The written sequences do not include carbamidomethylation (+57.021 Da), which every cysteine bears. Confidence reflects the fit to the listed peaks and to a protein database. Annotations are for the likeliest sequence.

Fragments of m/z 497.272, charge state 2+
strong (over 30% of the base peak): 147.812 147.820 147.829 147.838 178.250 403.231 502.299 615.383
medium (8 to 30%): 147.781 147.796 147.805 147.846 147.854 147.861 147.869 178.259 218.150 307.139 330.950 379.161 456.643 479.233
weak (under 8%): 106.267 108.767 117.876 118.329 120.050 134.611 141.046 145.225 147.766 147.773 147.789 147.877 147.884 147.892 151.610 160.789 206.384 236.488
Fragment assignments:
218.150 → y2 +KA
502.299 → y5 +IGN
615.383 → y6 +L
379.161 → b4
Shortlist:
* FSGSLIGNKA: 20%
* FSGSILGNKA: 20%
Precursor neutral mass: 992.529 Da

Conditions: Taxonomy: Homo sapiens. Sample conditions: material: blood plasma IgG; clinical group: healthy control. Enzyme: trypsin. Recorded with HCD fragmentation (instrument: Orbitrap Fusion Lumos).